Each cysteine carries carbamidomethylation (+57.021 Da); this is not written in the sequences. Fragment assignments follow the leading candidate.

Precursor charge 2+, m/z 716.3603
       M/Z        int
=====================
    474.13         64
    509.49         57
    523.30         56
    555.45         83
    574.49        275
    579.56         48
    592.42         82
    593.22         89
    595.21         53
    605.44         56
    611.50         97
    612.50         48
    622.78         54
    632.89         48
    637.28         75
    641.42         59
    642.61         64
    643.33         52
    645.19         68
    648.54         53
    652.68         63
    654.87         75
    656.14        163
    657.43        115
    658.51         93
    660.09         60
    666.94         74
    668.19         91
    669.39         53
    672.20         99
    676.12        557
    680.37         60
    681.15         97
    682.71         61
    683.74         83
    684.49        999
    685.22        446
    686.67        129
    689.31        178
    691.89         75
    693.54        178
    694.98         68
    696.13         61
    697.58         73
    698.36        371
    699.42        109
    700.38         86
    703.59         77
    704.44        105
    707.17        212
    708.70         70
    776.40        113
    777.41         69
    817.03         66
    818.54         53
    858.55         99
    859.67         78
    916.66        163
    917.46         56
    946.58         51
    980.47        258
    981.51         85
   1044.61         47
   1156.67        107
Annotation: y5 574.49, y6 689.31, y7 776.40, y9 980.47, y11++ 611.50, b5 509.49, b8 858.55, b11 1156.67, y7 iso1 777.41, y9 iso1 981.51
Peptide matches:
1. [-17.0265]-QVLKGM[+15.9949]SDVAQEK (99%)
Explained intensity: 17% | Protein match: Protein flightless-1 homolog (Flii, Q9JJ28) | Protein's organism: Mus musculus | Neutral mass: 1430.706 Da | Order not shown by the fragments: Q1-V2, L3-K4, V9-Q11, E12-K13

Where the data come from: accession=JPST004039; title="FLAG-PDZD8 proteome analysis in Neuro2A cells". Organism of origin: Mus musculus. The study identifies proteins that associate with PDZD8 in mouse Neuro2A cells. FLAG-PDZD8 complexes were immunopurified from cells stably expressing FLAG-PDZD8 or a control vector, separated by SDS-PAGE and analysed by shotgun proteomics, with proteins found in the control subtracted. Sample details: strain: Neuro2A; material: cells; extract: anti-FLAG immunoprecipitate. Proteins were cut into peptides with trypsin. Data acquired on LTQ Orbitrap. Low-resolution MS/MS; allow 0.5 m/z on fragment masses.